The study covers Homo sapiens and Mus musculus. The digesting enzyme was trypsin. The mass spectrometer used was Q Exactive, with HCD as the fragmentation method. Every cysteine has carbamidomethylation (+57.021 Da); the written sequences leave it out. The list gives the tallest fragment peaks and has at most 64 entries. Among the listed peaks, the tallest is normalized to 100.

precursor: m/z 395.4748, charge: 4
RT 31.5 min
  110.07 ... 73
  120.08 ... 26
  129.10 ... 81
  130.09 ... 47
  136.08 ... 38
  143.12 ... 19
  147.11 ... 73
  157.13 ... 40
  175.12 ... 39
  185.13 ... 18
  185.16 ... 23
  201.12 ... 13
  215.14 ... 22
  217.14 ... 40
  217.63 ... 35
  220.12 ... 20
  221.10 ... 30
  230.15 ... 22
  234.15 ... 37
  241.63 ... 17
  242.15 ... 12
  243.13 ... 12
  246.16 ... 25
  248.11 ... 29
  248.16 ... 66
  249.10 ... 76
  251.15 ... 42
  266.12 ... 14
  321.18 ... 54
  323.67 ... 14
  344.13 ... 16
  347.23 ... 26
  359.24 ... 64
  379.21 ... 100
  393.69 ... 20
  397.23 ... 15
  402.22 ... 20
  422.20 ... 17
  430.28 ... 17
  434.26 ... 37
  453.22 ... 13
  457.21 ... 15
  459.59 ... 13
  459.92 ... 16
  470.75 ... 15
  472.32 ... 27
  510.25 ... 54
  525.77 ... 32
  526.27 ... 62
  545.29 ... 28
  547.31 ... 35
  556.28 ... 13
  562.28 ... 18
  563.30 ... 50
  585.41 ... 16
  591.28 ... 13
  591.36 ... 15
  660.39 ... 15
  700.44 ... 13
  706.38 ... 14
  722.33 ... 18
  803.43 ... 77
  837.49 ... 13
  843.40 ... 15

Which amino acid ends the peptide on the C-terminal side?
Arginine (R).

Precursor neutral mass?
1577.870 Da, calculated as (m/z − 1.00728) × 4.

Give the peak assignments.
110.07 is imm(H); 136.08 is imm(Y); 157.13 is a2; 175.12 is y1; 185.13 is b2; 246.16 is y2; 359.24 is y3; 472.32 is y4; 585.41 is y5; 700.44 is y6; 837.49 is y7

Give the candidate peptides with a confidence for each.
ALEYHKHDLLLAR
Assignment confidence: confident, 99%

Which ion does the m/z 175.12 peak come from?
The m/z 175.12 peak is y1, meaning the last residue (R), charge 1+.

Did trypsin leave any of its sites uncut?
1 (after K6).

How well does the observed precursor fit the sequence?
The m/z calculates to 395.4742, so the error is +1.4 ppm.

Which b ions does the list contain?
b2.